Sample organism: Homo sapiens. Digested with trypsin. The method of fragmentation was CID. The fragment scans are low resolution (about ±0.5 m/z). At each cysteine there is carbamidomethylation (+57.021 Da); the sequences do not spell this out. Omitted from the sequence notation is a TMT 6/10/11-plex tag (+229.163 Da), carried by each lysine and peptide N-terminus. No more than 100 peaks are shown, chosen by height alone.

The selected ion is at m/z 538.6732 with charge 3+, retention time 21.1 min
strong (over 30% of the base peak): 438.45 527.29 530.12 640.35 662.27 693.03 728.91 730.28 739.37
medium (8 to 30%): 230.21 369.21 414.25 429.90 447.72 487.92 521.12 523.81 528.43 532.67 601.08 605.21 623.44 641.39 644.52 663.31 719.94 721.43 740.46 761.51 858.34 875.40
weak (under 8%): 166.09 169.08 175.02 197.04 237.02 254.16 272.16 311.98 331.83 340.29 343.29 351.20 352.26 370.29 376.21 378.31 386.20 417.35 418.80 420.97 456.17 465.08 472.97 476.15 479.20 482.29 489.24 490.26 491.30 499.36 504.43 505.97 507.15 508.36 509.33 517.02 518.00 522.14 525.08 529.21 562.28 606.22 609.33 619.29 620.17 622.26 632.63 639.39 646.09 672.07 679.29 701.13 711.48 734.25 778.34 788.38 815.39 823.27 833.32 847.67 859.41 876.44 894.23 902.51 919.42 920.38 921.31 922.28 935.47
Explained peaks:
- 640.35: b_4
- 739.37: b_5
- 527.29: b_3
- 438.45: y_8^2+
- 429.90: y_12^3+ or y_8-NH3^2+
- 623.44: b_10^2+
- 641.39: b_4 iso1
- 369.21: y_3
- 875.40: y_8
- 644.52: y_12^2+
- 605.21: y_5-NH3
- 721.43: b_5-H2O
- 740.46: b_5 iso1
- 532.67: parent-H2O^3+
- 601.08: y_11^2+
- 487.92: y_9^2+ or b_8-H2O^2+
- 414.25: b_2
- 528.43: b_3 iso1
- 175.02: y_1
- 679.29: y_6
- 876.44: y_8 iso1
- 778.34: y_7
- 351.20: y_3-H2O
- 370.29: y_3 iso1
- 935.47: b_7
- 606.22: y_5-NH3 iso1
- 272.16: y_2
- 386.20: a_2
Putative peptide: PSLLVPVGPRPPR (99%)
PTMs: only the fixed ones
Monoisotopic mass: 1612.9980 Da
Intensity explained: 39%
Cleavages seen: 10 of 12
From protein: 182 kDa tankyrase-1-binding protein (TNKS1BP1, Q9C0C2)
Position in protein: 57-69
Species: Homo sapiens
Neutral mass: 1612.998 Da
Residues the ladder does not order: G8-R10